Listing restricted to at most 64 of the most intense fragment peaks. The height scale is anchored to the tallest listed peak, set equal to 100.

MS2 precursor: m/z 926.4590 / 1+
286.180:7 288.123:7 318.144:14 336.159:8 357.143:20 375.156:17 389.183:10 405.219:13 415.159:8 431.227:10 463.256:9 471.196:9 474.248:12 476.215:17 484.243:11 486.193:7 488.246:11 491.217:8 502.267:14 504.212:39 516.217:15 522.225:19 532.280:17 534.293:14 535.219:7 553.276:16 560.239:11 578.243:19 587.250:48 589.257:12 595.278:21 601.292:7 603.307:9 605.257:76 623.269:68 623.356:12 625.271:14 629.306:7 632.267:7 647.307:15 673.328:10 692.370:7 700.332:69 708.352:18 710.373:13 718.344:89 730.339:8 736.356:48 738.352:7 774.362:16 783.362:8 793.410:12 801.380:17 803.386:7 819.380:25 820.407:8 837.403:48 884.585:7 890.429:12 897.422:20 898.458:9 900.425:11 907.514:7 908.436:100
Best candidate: SEASFTLTA, 99%
Formula: C40H63N9O16
Monoisotopic mass: 925.4393 Da
Error: +13.4 ppm
Share of listed intensity explained: 54%
Cleavages seen: 7 of 8
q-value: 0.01
Taxon: Homo sapiens
Stretches of unproven order: S1-E2
Fragment assignments: y(7) 710.373, b(3) 288.123, b(4) 375.156, b(5) 522.225, b(6) 623.269, b(7) 736.356, b(8) 837.403, y(3)-H2O 286.180, y(5)-H2O 534.293, y(7)-H2O 692.370, b(4)-H2O 357.143, b(5)-H2O 504.212, b(6)-H2O 605.257, b(7)-H2O 718.344, b(8)-H2O 819.380, a(6) 595.278, a(7) 708.352, p-H2O 908.436, int. SFT-H2O 318.144, int. SFT 336.159, int. FTLT 463.256

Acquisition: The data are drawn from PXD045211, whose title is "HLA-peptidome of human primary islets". The analysed material came from Homo sapiens. Proteolytic digestion was not part of the sample preparation. The instrument used was timsTOF SCP.